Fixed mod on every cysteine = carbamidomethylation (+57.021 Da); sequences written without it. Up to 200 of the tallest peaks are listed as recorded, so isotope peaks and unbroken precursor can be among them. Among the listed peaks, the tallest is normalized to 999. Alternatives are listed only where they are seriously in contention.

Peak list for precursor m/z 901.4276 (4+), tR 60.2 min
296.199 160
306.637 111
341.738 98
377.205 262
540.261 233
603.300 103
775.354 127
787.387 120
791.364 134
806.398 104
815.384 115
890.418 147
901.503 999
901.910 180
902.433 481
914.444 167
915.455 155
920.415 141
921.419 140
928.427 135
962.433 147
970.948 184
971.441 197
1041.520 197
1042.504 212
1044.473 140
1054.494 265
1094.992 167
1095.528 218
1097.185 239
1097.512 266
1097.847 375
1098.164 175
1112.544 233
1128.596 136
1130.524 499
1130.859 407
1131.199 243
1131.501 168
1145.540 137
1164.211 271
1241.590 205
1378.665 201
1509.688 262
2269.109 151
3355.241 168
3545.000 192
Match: LTVETNRWQQGTTFTCAVMHEALHNHYTEK
Confidence: 99%
Modified residues: only the fixed ones
Elemental formula: C156H236N46O49S2
Precursor mass error: -0.5 ppm
Observed mass: 3601.681 Da
Order taken from the database: L1-V3, E4-Q9, Q10-G11, C16-V18, N25-H26, T28-K30
Marked peaks: 377.205 = y3; 540.261 = y4; 791.364 = y6; 928.427 = y7; 1041.520 = y8; 1112.544 = y9; 1241.590 = y10; 1378.665 = y11; 1509.688 = y12; 920.415 = y15(2+); 970.948 = y16(2+); 1044.473 = y17(2+); 1094.992 = y18(2+); 1145.540 = y19(2+); 1097.185 = y27(3+); 1128.596 = b9; 1095.528 = y9-17; 962.433 = y16-17(2+); 296.199 = b3-18; 1097.512 = y27(3+) isotope; 1097.847 = y27(3+) 2nd isotope

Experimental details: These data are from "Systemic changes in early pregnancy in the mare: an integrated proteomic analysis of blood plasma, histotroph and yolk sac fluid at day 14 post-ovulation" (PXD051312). Organism(s): Equus caballus. The study examines systemic proteome changes in early equine pregnancy by comparing blood plasma from pregnant and non-pregnant Thoroughbred mares at day 14 after ovulation. Plasma results were aligned with proteomes of uterine fluid (histotroph) and conceptus yolk sac fluid from 14-day pregnant mares. Conditions of this sample: health: non-pregnant; time: day 14 post-ovulation. Proteolysis was carried out with trypsin. Fragmentation by HCD.